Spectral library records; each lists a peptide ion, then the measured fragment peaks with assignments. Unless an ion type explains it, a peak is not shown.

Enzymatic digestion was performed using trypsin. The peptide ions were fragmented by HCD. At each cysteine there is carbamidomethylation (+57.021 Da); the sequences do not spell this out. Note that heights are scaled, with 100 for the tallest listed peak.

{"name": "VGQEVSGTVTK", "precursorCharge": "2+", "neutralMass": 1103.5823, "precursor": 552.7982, "peak_list": {"129.102": [27.7, "a2"],"130.087": [10.9, "y1-NH3"],"147.113": [33.3, "y1"],"157.097": [11.3, "b2"],"248.160": [12.9, "y2"],"285.155": [11.3, "b3"],"414.197": [9.8, "b4"],"465.748": [68.9, "y9-H2O²⁺"],"505.302": [23.2, "y5"],"592.329": [100.0, "y6"],"691.398": [71.0, "y7"],"820.446": [68.7, "y8"],"988.500": [9.6, "y10-NH3"],"1005.513": [59.0, "y10"]}}
Chance of being right: 99%

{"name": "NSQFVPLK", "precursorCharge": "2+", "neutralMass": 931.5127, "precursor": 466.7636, "peak_list": {"120.081": [38.4, "imm. F"],"129.102": [46.1, "y1-H2O"],"130.086": [21.8, "y1-NH3"],"147.112": [47.1, "y1"],"169.133": [9.5, "VP-CO internal"],"174.087": [17.4, "a2"],"183.149": [13.0, "PL-CO internal"],"197.128": [11.9, "VP internal"],"202.082": [17.9, "b2"],"211.143": [11.0, "PL internal"],"216.098": [8.2, "SQ internal"],"260.196": [26.3, "y2"],"330.138": [9.3, "b3"],"357.250": [100.0, "y3"],"456.318": [16.4, "y4"],"603.385": [24.7, "y5"],"714.417": [13.0, "y6-NH3"],"731.444": [10.1, "y6"],"818.475": [11.8, "y7"]}}
Chance of being right: 99%